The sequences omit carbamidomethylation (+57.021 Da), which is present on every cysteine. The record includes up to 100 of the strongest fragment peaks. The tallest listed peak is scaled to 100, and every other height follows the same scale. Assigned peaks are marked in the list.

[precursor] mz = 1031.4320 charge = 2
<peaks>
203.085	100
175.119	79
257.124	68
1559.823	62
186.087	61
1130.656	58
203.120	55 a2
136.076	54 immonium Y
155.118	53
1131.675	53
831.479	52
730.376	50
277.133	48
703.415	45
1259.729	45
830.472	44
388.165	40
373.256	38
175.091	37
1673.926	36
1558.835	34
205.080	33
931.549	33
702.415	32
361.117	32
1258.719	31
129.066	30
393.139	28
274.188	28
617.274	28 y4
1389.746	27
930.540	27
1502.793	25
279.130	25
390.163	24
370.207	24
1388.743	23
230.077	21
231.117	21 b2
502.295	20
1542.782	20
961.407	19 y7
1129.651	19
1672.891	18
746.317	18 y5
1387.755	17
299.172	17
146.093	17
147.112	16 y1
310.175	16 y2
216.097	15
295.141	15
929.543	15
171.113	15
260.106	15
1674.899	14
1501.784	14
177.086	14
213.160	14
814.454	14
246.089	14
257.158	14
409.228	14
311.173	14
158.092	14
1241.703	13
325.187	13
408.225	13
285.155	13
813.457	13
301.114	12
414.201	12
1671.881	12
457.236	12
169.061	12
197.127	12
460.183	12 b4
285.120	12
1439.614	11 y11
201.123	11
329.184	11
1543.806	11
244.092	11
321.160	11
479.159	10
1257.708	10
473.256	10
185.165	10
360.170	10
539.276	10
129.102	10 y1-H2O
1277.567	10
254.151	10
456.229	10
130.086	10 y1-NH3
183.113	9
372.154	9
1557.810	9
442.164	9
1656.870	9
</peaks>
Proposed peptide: VMNDYYDSLSQECFYK - probable, 90%
Formula: C91H128N20O31S2; Precursor mass error: -0.1 ppm; Intensity explained: 11%; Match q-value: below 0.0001; Source protein: Conjugal transfer protein (pilX4, B1VJ47); Protein positions: 200-215; Taxon: Proteus mirabilis; Residues whose order the peaks leave open: V1-M2, N3-D4, Y6-L9, S10-Q11, C13-F14

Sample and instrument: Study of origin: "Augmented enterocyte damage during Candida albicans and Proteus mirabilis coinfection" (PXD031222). Species in the dataset: Candida albicans and Proteus mirabilis HI4320. Experimental condition: strain: HI4320; medium: KBM cell culture medium; treatment: none (unconditioned medium); time: 5 h. Digest: trypsin. MS instrument: Q Exactive HF.